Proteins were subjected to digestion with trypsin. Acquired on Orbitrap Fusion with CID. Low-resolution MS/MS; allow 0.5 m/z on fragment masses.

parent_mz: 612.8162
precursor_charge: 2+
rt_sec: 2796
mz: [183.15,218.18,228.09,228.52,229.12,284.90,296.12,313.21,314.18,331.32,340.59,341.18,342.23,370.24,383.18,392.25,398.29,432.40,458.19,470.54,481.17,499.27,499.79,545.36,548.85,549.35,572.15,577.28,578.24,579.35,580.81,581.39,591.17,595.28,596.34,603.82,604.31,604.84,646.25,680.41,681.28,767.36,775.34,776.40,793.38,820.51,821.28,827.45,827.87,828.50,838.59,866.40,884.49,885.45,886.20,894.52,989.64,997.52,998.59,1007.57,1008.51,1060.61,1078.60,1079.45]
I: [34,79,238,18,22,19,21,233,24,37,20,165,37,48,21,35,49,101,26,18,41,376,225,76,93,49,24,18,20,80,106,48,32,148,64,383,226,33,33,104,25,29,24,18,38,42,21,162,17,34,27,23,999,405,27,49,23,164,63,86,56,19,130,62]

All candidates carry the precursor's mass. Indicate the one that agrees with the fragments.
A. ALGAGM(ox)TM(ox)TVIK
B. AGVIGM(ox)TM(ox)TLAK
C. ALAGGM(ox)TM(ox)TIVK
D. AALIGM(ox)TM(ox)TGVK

B, which is AGVIGM(ox)TM(ox)TLAK. The number of matched b and y ions is 5 for A, 21 for B, 5 for C and 3 for D.

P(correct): 99%
Annotation: 218.18 y(2); 228.09 b(3); 313.21 a(4) or y(3)-H2O; 331.32 y(3); 341.18 b(4); 370.24 a(5); 398.29 b(5); 432.40 y(4); 499.27 y(9)++; 545.36 b(6); 548.85 y(10)++; 579.35 y(5); 603.82 p-H2O++; 646.25 b(7); 680.41 y(6); 681.28 y(6) iso1; 775.34 b(8)-H2O; 793.38 b(8); 827.45 y(7); 884.49 y(8); 885.45 y(8) iso1; 894.52 b(9); 989.64 b(10)-H2O; 997.52 y(9); 998.59 y(9) iso1; 1007.57 b(10); 1008.51 b(10) iso1; 1060.61 b(11)-H2O; 1078.60 b(11); 1079.45 b(11) iso1